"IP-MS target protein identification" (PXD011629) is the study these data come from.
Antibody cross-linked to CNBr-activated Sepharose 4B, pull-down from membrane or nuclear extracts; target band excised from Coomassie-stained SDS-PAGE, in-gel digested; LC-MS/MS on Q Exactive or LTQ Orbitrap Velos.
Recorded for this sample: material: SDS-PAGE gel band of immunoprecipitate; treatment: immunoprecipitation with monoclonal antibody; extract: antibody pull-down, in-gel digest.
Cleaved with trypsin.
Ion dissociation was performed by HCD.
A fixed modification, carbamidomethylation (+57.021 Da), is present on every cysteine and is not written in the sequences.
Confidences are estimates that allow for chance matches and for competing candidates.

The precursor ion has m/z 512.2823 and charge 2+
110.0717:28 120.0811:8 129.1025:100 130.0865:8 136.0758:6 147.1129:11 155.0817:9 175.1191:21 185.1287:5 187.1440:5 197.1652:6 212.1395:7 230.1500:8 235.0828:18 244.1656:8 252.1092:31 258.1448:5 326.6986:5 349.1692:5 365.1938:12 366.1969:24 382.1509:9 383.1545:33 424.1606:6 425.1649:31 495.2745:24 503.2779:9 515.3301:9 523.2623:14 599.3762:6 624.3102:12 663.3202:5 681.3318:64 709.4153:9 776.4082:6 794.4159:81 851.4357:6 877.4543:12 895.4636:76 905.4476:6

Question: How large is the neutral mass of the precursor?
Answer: 1022.550 Da, from (m/z − 1.00728) × 2.

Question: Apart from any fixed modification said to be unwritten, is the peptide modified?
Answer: No modification to report.

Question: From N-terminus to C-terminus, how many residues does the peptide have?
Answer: Number of residues: 10.

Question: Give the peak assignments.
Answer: y8 at 794.4159; y9 at 895.4636; y7 at 681.3318; y1 at 175.1191; y5 at 523.2623; y6 at 624.3102; y9-H2O at 877.4543; precursor-H2O++ at 503.2779; b2 at 230.1500; immonium F at 120.0811; b2-H2O at 212.1395; y8-H2O at 776.4082; y7-H2O at 663.3202

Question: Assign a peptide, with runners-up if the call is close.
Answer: KTLGTGSFGR
ID confidence: high

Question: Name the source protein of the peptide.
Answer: cAMP-dependent protein kinase catalytic subunit alpha (PRKACA, P17612, Homo sapiens), residues 48 to 57 (shared; other genes: 5).

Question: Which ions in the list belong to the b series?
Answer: b2.